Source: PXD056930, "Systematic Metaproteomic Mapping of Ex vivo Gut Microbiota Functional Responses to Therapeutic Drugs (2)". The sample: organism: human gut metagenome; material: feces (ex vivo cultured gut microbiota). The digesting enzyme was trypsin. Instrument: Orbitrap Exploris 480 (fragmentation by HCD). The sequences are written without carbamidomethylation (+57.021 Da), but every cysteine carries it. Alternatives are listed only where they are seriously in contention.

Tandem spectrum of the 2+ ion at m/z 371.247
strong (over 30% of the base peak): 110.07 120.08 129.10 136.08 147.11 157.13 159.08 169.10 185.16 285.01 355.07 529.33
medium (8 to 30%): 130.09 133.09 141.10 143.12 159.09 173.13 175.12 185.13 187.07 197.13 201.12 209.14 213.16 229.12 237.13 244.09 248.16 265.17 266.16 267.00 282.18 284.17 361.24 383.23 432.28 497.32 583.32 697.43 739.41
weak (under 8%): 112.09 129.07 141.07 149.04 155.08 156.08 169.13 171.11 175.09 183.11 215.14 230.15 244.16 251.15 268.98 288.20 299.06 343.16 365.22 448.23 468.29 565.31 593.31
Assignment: IVPALTK
Estimated probability: 99%
PTMs: none | Elemental formula: C35H64N8O9 | Theoretical neutral mass: 740.4796 Da | Cleavages seen: 5 of 6 | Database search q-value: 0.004 | Neutral mass: 740.479 Da
Fragment assignments: 129.10 = y1-H2O | 130.09 = y1-NH3 | 147.11 = y1 | 185.16 = a2 | 213.16 = b2 | 230.15 = y2-H2O | 248.16 = y2 | 265.17 = y5²⁺ | 282.18 = internal-PAL | 361.24 = y3 | 383.23 = internal-PALT | 432.28 = y4 | 529.33 = y5